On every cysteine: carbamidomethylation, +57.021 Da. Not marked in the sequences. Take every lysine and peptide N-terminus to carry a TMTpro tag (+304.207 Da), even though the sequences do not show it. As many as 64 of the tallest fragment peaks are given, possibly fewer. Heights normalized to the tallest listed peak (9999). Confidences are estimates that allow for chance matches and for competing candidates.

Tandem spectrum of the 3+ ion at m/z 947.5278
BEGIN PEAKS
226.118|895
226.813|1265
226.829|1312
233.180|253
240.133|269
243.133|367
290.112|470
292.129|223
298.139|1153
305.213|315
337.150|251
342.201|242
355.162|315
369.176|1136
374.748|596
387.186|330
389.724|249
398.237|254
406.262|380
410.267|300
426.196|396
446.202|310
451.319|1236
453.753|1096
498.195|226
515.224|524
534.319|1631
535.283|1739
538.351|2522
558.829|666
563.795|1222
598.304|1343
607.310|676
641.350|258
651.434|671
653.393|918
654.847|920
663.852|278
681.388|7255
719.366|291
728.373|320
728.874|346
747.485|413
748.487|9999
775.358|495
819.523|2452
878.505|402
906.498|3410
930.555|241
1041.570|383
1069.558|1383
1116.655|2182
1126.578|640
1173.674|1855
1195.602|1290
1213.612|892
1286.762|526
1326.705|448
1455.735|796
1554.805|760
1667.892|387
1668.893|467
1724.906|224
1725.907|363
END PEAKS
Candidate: TQFPQYGSIEVLGPAEAPLSK (confidence 99%)
Molecular formula: C118[13C]14H208N26[15N]4O38 | Share of listed intensity explained: 77% | Bonds covered: 17 of 20 | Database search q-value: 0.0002 | From protein: Replication restart protein PriA (priA, Q6MGZ0) | Position in protein: 612-632 | Protein's organism: Bdellovibrio bacteriovorus | Residues the ladder does not order: P4-Q5, P14-E16
Fragment matches: 226.12 [internal PQ] | 243.13 [internal IE] | 292.13 [internal QY] | 298.14 [internal PAE] | 305.21 [intact tag] | 342.20 [internal IEV] | 355.16 [internal GPAE] | 369.18 [internal PAEA] | 374.75 [y(4)++] | 387.19 [internal GSIE] | 406.26 [b(1)] | 410.27 [y(5)++] | 446.20 [internal PQYG] | 451.32 [y(1)] | 534.32 [b(2)] | 538.35 [y(2)] | 558.83 [y(8)++] | 651.43 [y(3)] | 653.39 [a(3)] | 681.39 [b(3)] | 748.49 [y(4)] | 819.52 [y(5)] | 878.51 [a(5)] | 906.50 [b(5)] | 930.56 [y(6)-H2O] | 1041.57 [a(6)] | 1069.56 [b(6)] | 1116.66 [y(8)] | 1126.58 [b(7)] | 1173.67 [y(9)] | 1195.60 [b(8)-H2O] | 1213.61 [b(8)] | 1286.76 [y(10)] | 1326.71 [b(9)] | 1455.74 [b(10)] | 1554.81 [b(11)] | 1667.89 [b(12)] | 1668.89 [b(12) 13C] | 1724.91 [b(13)] | 1725.91 [b(13) 13C]

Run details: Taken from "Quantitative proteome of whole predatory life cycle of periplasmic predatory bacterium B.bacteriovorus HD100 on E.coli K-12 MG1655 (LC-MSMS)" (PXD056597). Origin (species): Bdellovibrio bacteriovorus HD100. Conditions of this sample: strain: HD100 and K-12 MG1655; material: cell pellet; genotype: wild type; medium: Ca/HEPES buffer. Protease used: trypsin. Instrument = Orbitrap Fusion Lumos.